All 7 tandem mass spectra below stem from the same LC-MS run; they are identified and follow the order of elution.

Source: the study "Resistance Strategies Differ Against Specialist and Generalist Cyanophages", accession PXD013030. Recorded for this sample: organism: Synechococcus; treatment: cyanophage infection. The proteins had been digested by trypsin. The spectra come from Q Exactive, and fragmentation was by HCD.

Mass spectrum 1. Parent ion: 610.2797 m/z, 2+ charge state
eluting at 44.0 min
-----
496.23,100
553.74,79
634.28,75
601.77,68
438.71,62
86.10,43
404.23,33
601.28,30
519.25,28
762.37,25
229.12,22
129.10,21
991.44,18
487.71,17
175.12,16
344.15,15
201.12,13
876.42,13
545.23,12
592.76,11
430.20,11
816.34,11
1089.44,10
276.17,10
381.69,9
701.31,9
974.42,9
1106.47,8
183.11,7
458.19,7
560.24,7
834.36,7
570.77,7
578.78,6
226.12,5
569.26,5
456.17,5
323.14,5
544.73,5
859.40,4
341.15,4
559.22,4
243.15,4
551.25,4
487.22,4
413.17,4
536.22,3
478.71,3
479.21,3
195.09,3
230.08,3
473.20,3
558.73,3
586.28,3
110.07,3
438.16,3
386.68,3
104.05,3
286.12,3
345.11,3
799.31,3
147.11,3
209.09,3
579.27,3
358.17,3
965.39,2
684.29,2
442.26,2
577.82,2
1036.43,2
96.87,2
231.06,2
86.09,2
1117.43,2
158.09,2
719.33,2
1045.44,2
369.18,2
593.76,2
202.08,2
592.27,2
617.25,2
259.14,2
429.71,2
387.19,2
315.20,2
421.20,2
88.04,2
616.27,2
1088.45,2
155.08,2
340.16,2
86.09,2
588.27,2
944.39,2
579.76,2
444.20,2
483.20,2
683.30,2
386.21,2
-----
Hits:
- LDDNKDDQTR: 99%
Peak assignments:
| m/z | ion |
|---|---|
| 175.12 | y1 |
| 276.17 | y2 |
| 404.23 | y3 |
| 519.25 | y4 |
| 634.28 | y5 |
| 762.37 | y6 |
| 381.69 | y6²⁺ |
| 876.42 | y7 |
| 438.71 | y7²⁺ |
| 991.44 | y8 |
| 496.23 | y8²⁺ |
| 1106.47 | y9 |
| 553.74 | y9²⁺ |
| 229.12 | b2 |
| 344.15 | b3 |
| 458.19 | b4 |
| 586.28 | b5 |
| 701.31 | b6 |
| 816.34 | b7 |
| 944.39 | b8 |
| 1045.44 | b9 |
| 158.09 | y1-NH3 |
| 259.14 | y2-NH3 |
| 386.21 | y3-H2O |
| 616.27 | y5-H2O |
| 617.25 | y5-NH3 |
| 859.40 | y7-NH3 |
| 429.71 | y7-H2O²⁺ |
| 430.20 | y7-NH3²⁺ |
| 974.42 | y8-NH3 |
| 487.22 | y8-H2O²⁺ |
| 487.71 | y8-NH3²⁺ |
| 1089.44 | y9-NH3 |
| 544.73 | y9-H2O²⁺ |
| 545.23 | y9-NH3²⁺ |
| 569.26 | b5-NH3 |
| 683.30 | b6-H2O |
| 684.29 | b6-NH3 |
| 799.31 | b7-NH3 |
| 201.12 | a2 |
| 601.28 | precursor-H2O²⁺ |
| 601.77 | precursor-NH3²⁺ |
| 202.08 | internal-DN-CO |
| 230.08 | internal-DN |
| 231.06 | internal-DD |
| 243.15 | internal-NK |
| 345.11 | internal-DDN |
| 358.17 | internal-DNK |
| 473.20 | internal-DDNK |
| 86.10 | immonium L/I |
| 88.04 | immonium D |

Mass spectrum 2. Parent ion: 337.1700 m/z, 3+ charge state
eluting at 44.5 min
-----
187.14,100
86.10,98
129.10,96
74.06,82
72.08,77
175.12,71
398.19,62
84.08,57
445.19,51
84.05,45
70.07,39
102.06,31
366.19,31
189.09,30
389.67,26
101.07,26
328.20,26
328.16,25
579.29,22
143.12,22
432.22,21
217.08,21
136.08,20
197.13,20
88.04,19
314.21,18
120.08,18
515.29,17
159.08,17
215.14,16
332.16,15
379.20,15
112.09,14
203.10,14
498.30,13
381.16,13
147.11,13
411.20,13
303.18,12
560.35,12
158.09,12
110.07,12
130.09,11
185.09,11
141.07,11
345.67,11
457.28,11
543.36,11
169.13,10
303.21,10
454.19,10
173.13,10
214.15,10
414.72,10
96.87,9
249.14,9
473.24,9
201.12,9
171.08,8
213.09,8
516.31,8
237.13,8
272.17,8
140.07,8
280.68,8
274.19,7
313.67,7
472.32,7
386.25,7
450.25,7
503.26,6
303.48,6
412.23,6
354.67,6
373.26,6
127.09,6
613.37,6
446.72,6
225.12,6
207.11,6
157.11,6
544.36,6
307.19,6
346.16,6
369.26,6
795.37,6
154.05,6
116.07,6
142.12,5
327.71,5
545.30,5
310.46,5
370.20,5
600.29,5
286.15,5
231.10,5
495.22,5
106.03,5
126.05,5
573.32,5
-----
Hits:
- TISEEM(+15.99)KR: 99%
Peak assignments:
| m/z | ion |
|---|---|
| 175.12 | y1 |
| 303.21 | y2 |
| 450.25 | y3 |
| 579.29 | y4 |
| 354.67 | y5²⁺ |
| 795.37 | y6 |
| 398.19 | y6²⁺ |
| 215.14 | b2 |
| 157.11 | y1-H2O |
| 158.09 | y1-NH3 |
| 386.25 | y3-CH4SO |
| 515.29 | y4-CH4SO |
| 345.67 | y5-H2O²⁺ |
| 346.16 | y5-NH3²⁺ |
| 366.19 | y6-CH4SO²⁺ |
| 389.67 | y6-NH3²⁺ |
| 197.13 | b2-H2O |
| 74.06 | a1 |
| 187.14 | a2 |
| 84.05 | immonium E-H2O |
| 84.08 | immonium K-NH3 |
| 86.10 | immonium L/I |
| 102.06 | immonium E |
| 112.09 | immonium R-NH3 |

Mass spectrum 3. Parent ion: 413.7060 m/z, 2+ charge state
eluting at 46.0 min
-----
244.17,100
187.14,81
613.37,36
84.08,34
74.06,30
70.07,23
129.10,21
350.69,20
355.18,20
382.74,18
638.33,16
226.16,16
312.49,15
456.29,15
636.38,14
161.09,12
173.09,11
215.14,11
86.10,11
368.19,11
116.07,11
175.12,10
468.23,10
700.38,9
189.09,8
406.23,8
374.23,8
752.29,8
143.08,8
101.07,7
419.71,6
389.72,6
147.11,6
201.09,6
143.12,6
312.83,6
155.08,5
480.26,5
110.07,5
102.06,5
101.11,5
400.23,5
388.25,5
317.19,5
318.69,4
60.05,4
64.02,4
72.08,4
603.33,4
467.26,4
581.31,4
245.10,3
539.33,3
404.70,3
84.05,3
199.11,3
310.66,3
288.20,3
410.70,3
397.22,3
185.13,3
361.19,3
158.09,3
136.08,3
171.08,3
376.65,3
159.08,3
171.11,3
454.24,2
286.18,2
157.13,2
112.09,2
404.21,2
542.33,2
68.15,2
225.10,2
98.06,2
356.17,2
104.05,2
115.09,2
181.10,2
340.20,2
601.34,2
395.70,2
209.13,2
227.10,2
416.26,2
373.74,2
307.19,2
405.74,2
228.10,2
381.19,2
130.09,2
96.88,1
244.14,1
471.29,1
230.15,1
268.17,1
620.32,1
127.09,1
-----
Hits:
- STGTYAAR: 90%
Peak assignments:
| m/z | ion |
|---|---|
| 175.12 | y1 |
| 317.19 | y3 |
| 480.26 | y4 |
| 581.31 | y5 |
| 638.33 | y6 |
| 189.09 | b2 |
| 158.09 | y1-NH3 |
| 620.32 | y6-H2O |
| 310.66 | y6-H2O²⁺ |
| 361.19 | y7-H2O²⁺ |
| 171.08 | b2-H2O |
| 228.10 | b3-H2O |
| 60.05 | a1 |
| 161.09 | a2 |
| 404.70 | precursor-H2O²⁺ |
| 74.06 | immonium T |
| 112.09 | immonium R-NH3 |
| 136.08 | immonium Y |

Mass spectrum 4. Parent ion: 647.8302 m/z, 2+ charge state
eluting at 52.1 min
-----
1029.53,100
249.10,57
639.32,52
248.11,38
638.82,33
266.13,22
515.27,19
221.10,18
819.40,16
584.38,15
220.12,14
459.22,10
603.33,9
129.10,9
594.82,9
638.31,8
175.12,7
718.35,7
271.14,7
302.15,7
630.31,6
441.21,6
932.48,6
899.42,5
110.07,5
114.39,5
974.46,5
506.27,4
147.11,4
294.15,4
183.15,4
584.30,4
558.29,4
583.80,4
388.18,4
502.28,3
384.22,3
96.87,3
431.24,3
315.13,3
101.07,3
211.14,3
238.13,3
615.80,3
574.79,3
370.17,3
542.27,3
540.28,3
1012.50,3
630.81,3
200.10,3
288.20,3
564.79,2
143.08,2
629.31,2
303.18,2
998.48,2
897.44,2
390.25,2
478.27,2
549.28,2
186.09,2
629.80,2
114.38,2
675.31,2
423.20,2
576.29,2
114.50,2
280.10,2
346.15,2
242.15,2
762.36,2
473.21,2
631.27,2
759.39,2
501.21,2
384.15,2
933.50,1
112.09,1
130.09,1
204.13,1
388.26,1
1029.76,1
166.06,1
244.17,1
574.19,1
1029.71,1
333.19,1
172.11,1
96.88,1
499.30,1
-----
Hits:
- QHPLTDTAANAR: 99%
Peak assignments:
| m/z | ion |
|---|---|
| 175.12 | y1 |
| 431.24 | y4 |
| 502.28 | y5 |
| 603.33 | y6 |
| 718.35 | y7 |
| 819.40 | y8 |
| 932.48 | y9 |
| 1029.53 | y10 |
| 515.27 | y10²⁺ |
| 583.80 | y11²⁺ |
| 266.13 | b2 |
| 1012.50 | y10-NH3 |
| 506.27 | y10-H2O²⁺ |
| 574.79 | y11-H2O²⁺ |
| 248.11 | b2-H2O |
| 249.10 | b2-NH3 |
| 346.15 | b3-NH3 |
| 675.31 | b6-NH3 |
| 459.22 | b9-H2O²⁺ |
| 101.07 | a1 |
| 238.13 | a2 |
| 638.82 | precursor-H2O²⁺ |
| 639.32 | precursor-NH3²⁺ |
| 143.08 | internal-AA |
| 183.15 | internal-PL-CO |
| 186.09 | internal-AN |
| 211.14 | internal-PL |
| 110.07 | immonium H |
| 112.09 | immonium R-NH3 |

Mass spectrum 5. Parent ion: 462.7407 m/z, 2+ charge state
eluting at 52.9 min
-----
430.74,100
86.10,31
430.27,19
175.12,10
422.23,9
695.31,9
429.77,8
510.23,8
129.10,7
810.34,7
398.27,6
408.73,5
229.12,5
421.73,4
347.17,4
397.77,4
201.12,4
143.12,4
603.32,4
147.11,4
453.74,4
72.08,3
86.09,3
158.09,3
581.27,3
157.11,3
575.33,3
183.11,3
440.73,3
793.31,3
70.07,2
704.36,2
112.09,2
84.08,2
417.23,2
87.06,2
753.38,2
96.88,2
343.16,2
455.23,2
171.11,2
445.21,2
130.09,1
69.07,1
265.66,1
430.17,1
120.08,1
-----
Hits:
- RTPTFM(+15.99)R: 90%
Peak assignments:
| m/z | ion |
|---|---|
| 175.12 | y1 |
| 603.32 | b5 |
| 157.11 | y1-H2O |
| 158.09 | y1-NH3 |
| 575.33 | a5 |
| 430.74 | precursor-CH4SO²⁺ |
| 453.74 | precursor-H2O²⁺ |
| 70.07 | immonium P |
| 120.08 | immonium F |

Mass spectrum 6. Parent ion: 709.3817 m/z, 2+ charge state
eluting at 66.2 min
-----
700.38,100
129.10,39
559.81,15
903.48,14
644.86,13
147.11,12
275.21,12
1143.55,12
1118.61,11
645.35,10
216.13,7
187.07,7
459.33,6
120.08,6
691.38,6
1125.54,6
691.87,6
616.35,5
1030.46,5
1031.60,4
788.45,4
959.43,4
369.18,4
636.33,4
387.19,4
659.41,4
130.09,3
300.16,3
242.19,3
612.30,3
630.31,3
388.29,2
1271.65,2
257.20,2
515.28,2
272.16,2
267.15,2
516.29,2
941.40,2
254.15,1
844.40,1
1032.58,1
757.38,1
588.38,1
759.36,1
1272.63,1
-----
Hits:
- EGISKDEAEALKK: 99%
Peak assignments:
| m/z | ion |
|---|---|
| 147.11 | y1 |
| 275.21 | y2 |
| 388.29 | y3 |
| 459.33 | y4 |
| 588.38 | y5 |
| 659.41 | y6 |
| 788.45 | y7 |
| 903.48 | y8 |
| 516.29 | y9²⁺ |
| 1118.61 | y10 |
| 559.81 | y10²⁺ |
| 616.35 | y11²⁺ |
| 644.86 | y12²⁺ |
| 187.07 | b2 |
| 300.16 | b3 |
| 387.19 | b4 |
| 515.28 | b5 |
| 630.31 | b6 |
| 759.36 | b7 |
| 959.43 | b9 |
| 1030.46 | b10 |
| 1143.55 | b11 |
| 1271.65 | b12 |
| 636.33 | b12²⁺ |
| 129.10 | y1-H2O |
| 130.09 | y1-NH3 |
| 257.20 | y2-H2O |
| 369.18 | b4-H2O |
| 612.30 | b6-H2O |
| 1125.54 | b11-H2O |
| 272.16 | a3 |
| 700.38 | precursor-H2O²⁺ |
| 216.13 | internal-SK |
| 242.19 | internal-LK |

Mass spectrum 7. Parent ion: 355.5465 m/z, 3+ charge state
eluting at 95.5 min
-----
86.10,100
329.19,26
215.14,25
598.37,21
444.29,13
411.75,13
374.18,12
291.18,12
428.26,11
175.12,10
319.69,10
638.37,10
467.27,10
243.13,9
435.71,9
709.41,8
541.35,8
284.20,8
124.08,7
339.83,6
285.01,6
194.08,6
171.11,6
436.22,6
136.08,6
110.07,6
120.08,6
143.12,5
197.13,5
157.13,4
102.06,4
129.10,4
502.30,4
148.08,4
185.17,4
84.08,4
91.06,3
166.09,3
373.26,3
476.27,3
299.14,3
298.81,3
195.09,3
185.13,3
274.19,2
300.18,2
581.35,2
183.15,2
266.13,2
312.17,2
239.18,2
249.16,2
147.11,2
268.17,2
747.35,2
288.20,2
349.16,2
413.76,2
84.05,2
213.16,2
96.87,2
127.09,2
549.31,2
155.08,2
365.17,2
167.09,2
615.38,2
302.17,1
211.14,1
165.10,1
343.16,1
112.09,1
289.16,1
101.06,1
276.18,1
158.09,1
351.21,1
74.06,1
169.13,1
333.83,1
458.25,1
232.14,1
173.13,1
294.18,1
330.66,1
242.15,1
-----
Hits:
- LELAGHAVVR: 99%
Peak assignments:
| m/z | ion |
|---|---|
| 175.12 | y1 |
| 274.19 | y2 |
| 373.26 | y3 |
| 444.29 | y4 |
| 581.35 | y5 |
| 291.18 | y5²⁺ |
| 638.37 | y6 |
| 319.69 | y6²⁺ |
| 709.41 | y7 |
| 411.75 | y8²⁺ |
| 476.27 | y9²⁺ |
| 243.13 | b2 |
| 158.09 | y1-NH3 |
| 467.27 | y9-H2O²⁺ |
| 215.14 | a2 |
| 143.12 | internal-AV-CO |
| 157.13 | internal-LA-CO |
| 167.09 | internal-GH-CO |
| 171.11 | internal-AV |
| 185.13 | internal-LA |
| 195.09 | internal-GH |
| 242.15 | internal-LAG |
| 266.13 | internal-AGH |
| 84.05 | immonium E-H2O |
| 86.10 | immonium L/I |
| 102.06 | immonium E |
| 110.07 | immonium H |
| 112.09 | immonium R-NH3 |